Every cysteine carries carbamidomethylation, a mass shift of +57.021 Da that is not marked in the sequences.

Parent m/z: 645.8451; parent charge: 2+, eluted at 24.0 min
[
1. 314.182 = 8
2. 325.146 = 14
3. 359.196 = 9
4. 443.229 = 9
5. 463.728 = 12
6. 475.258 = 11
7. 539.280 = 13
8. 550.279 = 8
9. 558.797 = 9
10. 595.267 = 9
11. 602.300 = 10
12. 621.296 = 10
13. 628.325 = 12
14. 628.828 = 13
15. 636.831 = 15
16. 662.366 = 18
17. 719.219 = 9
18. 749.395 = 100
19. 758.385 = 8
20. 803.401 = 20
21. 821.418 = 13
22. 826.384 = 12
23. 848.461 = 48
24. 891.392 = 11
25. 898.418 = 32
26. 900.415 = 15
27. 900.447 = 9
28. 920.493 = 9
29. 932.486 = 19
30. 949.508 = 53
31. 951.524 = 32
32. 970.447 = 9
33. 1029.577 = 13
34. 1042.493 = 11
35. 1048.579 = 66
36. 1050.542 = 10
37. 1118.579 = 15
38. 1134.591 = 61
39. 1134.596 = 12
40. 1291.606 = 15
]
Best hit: GVGQTVSFRPDK
Estimated confidence: 0.99
Monoisotopic mass: 1289.6728 Da; Mass error: +2.2 ppm; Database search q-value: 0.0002
Assignments:
y(3)+	359.196
y(5)+	662.366
y(6)+	749.395
y(7)+	848.461
y(8)+	949.508
y(8)++	475.258
y(9)++	539.280
y(10)+	1134.591
b(5)+	443.229
b(9)+	932.486
y(10)-H2O++	558.797
b(4)-NH3+	325.146
b(8)-H2O+	758.385
p-H2O++	636.831

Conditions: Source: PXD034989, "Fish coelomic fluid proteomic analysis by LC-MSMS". Digested with trypsin. Instrument = timsTOF Pro.